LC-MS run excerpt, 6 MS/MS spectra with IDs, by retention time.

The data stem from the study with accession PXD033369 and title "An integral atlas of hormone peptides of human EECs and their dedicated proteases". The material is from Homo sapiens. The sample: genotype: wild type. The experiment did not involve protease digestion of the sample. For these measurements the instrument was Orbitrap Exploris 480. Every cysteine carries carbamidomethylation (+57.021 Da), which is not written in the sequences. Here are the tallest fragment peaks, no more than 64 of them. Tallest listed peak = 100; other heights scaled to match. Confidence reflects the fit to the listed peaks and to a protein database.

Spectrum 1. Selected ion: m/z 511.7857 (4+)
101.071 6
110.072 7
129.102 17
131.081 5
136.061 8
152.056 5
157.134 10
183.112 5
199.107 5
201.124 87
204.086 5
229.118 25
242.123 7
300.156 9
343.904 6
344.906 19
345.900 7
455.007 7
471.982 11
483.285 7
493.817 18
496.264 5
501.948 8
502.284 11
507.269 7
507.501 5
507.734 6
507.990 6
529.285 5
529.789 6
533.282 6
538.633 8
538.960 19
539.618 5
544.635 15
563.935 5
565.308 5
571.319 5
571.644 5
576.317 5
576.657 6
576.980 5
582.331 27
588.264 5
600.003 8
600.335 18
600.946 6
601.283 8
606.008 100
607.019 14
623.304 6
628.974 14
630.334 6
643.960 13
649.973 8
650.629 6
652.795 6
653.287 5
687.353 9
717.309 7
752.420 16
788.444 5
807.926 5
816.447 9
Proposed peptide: DLALQGAKERAHQQKKHS-[Amidated], 90%
What each peak is: 101.07 [immonium Q], 110.07 [immonium H], 201.12 [a2], 229.12 [b2], 242.12 [y2], 300.16 [b3], 501.95 [y13 3+], 502.28 [y13 3+ isotope], 544.64 [y14 3+], 582.33 [y15 3+], 606.01 [y16 3+], 752.42 [y13 2+], 807.93 [y14-NH3 2+], 816.45 [y14 2+]

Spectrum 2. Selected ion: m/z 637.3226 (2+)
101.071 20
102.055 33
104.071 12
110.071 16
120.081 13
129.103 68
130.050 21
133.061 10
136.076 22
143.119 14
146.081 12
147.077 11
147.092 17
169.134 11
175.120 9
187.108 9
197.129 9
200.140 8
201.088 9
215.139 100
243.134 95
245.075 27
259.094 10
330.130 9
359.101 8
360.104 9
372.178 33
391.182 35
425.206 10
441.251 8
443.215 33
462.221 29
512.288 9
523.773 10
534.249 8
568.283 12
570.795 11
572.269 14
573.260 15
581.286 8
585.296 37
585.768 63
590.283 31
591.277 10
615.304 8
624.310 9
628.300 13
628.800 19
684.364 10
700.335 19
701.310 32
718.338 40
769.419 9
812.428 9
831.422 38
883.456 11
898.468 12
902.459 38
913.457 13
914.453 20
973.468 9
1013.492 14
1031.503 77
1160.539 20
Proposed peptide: LEEALQQAKED, 99%
What each peak is: 101.07 [immonium Q], 102.06 [immonium E], 200.14 [int(AK)], 201.09 [int(EA)], 215.14 [a2], 243.13 [b2], 245.08 [y2-H2O], 259.09 [int(EE)], 330.13 [int(EEA)], 372.18 [b3], 391.18 [y3], 425.21 [b4-H2O], 443.22 [b4], 462.22 [y4], 570.80 [b10 2+], 572.27 [y5-H2O], 590.28 [y5], 628.80 [parent-NH3 2+], 684.36 [b6], 701.31 [y6-NH3], 718.34 [y6], 831.42 [y7], 883.46 [b8], 902.46 [y8], 1013.49 [y9-H2O], 1031.50 [y9], 1160.54 [y10]

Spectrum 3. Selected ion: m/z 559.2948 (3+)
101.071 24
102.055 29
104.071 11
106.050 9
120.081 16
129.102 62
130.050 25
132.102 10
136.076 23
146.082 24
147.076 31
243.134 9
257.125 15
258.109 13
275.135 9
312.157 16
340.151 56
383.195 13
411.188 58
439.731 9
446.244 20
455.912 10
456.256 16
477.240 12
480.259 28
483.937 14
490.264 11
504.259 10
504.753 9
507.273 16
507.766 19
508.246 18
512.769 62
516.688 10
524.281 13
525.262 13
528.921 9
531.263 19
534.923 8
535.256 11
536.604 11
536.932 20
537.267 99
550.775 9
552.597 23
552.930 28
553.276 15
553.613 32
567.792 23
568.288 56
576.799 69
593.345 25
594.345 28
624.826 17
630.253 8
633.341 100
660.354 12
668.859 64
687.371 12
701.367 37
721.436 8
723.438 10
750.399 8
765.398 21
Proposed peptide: [Gln->pyro-Glu]-QDLALQGAKERAHQQ, 90%
What each peak is: 101.07 [immonium Q], 102.06 [immonium E], 130.05 [y1-NH3], 147.08 [y1], 257.13 [y2-H2O], 258.11 [y2-NH3], 275.14 [y2], 312.16 [a3], 340.15 [b3], 383.20 [a4], 411.19 [b4], 439.73 [y7-H2O 2+], 446.24 [y12 3+], 483.94 [y13 3+], 504.26 [y9-NH3 2+], 512.77 [y9 2+], 553.61 [parent-NH3 3+], 567.79 [y10-H2O 2+], 568.29 [y10-NH3 2+], 576.80 [y10 2+], 624.83 [y11-NH3 2+], 633.34 [y11 2+], 668.86 [y12 2+], 701.37 [b13 2+], 765.40 [b14 2+]

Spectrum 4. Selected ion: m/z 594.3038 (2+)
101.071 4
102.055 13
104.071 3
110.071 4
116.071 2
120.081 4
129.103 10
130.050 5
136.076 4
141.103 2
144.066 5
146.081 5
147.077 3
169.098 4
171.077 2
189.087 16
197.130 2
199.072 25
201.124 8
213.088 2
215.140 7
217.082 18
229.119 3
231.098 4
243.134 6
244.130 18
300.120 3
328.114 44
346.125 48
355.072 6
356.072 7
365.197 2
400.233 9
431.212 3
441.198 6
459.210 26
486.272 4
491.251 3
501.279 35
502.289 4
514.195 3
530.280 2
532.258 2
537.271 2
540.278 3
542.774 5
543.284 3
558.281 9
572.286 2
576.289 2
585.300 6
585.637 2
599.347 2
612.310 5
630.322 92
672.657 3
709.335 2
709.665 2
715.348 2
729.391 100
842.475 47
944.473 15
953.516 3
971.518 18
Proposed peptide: DTELVETRPAG, 99%
What each peak is: 102.06 [immonium E], 141.10 [int(PA-CO)], 147.08 [y2], 169.10 [int(PA)], 189.09 [a2], 199.07 [b2-H2O], 201.12 [int(VE-CO)], 213.09 [int(TE-H2O)], 215.14 [int(EL-CO)], 217.08 [b2], 229.12 [int(VE)], 231.10 [int(TE)], 243.13 [int(EL)], 244.13 [y3], 328.11 [b3-H2O], 346.13 [b3], 365.20 [y7 2+], 400.23 [y4], 431.21 [a4], 441.20 [b4-H2O], 459.21 [b4], 486.27 [int(VETR)], 501.28 [y5], 530.28 [a5], 558.28 [b5], 585.30 [parent-H2O 2+], 612.31 [y6-H2O], 630.32 [y6], 729.39 [y7], 842.48 [y8], 944.47 [b8], 953.52 [y9-H2O], 971.52 [y9]

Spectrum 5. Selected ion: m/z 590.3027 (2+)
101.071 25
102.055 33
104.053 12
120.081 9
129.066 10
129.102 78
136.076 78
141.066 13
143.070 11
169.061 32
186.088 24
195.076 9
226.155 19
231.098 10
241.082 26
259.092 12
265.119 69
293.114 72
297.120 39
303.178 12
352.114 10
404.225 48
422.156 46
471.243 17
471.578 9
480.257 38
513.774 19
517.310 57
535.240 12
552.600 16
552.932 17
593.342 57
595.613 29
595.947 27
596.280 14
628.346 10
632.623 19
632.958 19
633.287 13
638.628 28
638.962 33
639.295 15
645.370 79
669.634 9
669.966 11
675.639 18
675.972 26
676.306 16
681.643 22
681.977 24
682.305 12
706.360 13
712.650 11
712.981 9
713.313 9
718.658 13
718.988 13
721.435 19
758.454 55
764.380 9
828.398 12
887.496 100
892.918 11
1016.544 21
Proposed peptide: YEELQITAGR, 99%
What each peak is: 101.07 [immonium Q], 102.06 [immonium E], 136.08 [immonium Y], 265.12 [a2], 293.11 [b2], 303.18 [y3], 404.23 [y4], 422.16 [b3], 517.31 [y5], 535.24 [b4], 628.35 [y6-NH3], 645.37 [y6], 758.45 [y7], 887.50 [y8], 1016.54 [y9]

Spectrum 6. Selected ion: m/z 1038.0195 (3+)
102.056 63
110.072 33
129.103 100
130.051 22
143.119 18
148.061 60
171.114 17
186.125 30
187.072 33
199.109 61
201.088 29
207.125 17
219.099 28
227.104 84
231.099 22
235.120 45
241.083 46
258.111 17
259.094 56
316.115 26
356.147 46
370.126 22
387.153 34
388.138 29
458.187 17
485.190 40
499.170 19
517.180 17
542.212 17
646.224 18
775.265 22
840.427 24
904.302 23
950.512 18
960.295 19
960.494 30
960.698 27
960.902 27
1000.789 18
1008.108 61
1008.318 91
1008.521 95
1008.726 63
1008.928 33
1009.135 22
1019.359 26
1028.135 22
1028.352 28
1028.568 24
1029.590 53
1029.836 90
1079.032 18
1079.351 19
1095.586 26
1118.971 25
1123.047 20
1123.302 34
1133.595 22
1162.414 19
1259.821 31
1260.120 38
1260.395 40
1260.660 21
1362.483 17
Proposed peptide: EEEEEEEEEEEEEEEENEDHQMNC, 90%
What each peak is: 102.06 [a1], 110.07 [immonium H], 231.10 [a2], 241.08 [b2-H2O], 259.09 [b2], 370.13 [b3-H2O], 388.14 [b3], 499.17 [b4-H2O], 517.18 [b4], 646.22 [b5], 775.27 [b6], 904.30 [b7]